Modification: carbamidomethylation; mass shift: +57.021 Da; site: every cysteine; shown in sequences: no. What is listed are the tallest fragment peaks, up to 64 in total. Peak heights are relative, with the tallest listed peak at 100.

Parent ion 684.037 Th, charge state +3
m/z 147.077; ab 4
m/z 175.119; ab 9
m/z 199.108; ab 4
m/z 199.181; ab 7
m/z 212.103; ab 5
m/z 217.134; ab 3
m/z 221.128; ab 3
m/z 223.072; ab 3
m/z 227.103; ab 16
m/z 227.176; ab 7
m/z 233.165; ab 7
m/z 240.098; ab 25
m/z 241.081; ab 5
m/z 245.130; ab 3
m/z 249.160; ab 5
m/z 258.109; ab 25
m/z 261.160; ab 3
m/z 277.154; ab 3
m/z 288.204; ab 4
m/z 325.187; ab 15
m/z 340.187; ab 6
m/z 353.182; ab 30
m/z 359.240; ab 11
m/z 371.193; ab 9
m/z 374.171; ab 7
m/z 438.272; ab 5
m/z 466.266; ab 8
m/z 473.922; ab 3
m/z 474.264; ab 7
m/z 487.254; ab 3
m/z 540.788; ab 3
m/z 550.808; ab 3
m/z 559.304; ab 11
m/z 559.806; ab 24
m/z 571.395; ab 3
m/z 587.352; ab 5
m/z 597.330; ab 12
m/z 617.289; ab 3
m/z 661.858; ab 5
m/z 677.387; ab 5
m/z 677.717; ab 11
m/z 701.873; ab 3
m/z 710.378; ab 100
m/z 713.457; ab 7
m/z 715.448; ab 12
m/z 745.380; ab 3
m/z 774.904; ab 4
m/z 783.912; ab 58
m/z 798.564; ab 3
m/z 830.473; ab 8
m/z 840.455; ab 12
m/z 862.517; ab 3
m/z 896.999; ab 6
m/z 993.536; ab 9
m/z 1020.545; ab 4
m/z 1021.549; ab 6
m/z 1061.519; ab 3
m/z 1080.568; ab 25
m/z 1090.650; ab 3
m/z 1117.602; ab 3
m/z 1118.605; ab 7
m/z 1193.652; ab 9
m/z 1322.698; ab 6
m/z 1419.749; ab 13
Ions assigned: no ion series assigned
Putative peptide: none found
Neutral mass: 2049.089 Da

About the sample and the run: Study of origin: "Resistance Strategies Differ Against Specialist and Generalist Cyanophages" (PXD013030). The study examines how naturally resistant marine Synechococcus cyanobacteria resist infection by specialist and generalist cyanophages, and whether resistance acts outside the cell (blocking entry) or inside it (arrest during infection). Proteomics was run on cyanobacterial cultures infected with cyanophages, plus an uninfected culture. Experimental condition: organism: Synechococcus; treatment: cyanophage infection. Protein cleavage by trypsin. For these measurements the instrument was Q Exactive and fragmentation was done by HCD.